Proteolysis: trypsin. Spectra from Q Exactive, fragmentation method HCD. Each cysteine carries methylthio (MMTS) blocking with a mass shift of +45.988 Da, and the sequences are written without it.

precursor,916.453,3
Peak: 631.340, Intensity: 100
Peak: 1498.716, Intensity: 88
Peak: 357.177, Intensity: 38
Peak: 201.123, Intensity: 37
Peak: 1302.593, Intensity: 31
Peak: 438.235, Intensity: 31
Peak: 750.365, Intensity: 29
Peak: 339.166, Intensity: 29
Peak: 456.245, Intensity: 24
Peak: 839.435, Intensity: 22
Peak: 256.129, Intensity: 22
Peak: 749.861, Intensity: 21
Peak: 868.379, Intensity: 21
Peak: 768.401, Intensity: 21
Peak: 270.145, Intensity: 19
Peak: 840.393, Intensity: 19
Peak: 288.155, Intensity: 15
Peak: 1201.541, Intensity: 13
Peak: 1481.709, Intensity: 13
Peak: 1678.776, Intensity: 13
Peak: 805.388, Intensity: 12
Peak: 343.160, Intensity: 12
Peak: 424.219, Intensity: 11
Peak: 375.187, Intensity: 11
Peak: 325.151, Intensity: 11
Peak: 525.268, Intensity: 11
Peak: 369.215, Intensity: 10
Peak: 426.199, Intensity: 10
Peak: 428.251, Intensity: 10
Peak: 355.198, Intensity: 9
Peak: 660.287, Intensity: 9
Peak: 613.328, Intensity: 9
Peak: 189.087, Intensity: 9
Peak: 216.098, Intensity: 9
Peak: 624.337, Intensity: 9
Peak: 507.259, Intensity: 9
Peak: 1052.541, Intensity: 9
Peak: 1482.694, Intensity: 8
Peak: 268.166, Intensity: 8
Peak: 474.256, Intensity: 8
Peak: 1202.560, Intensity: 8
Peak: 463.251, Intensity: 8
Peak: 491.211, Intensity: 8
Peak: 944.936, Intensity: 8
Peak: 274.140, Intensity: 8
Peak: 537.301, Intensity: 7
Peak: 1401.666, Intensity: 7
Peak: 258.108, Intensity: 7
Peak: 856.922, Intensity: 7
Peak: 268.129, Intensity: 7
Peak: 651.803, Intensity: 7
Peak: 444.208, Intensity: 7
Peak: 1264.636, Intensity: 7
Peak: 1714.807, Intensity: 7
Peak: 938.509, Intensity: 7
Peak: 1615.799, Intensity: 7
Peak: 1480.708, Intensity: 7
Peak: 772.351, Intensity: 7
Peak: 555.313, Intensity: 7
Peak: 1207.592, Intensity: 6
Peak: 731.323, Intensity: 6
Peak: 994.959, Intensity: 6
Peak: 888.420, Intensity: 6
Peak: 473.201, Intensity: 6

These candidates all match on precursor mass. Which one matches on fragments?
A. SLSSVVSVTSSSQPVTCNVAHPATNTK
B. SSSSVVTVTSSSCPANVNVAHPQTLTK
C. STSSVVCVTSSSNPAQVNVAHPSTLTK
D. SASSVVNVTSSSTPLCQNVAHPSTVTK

A, i.e. SLSSVVSVTSSSQPVTCNVAHPATNTK. The b and y ion matches total 17 for A, 0 for B, 1 for C and 1 for D.

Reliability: 0.99
Peak annotations: 631.34 y(6), 1498.72 y(14), 357.18 b(4)-18, 201.12 b(2), 1302.59 y(12), 750.37 y(14)^2+ iso1, 456.25 b(5)-18, 839.44 y(8), 256.13 internal-SSV-18, 749.86 y(14)^2+, 768.40 y(7), 270.15 b(3)-18, 288.16 b(3), 1201.54 y(11), 1678.78 b(17)-17, 375.19 b(4), 660.29 internal-PVTCNV, 613.33 y(6)-18, 189.09 internal-TS, 216.10 internal-SQ, 1052.54 y(10), 474.26 b(5), 463.25 y(4), 274.14 internal-SSV, 1401.67 y(13), 651.80 y(12)^2+, 938.51 y(9), 1480.71 y(14)-18, 555.31 b(6)-18, 994.96 y(19)^2+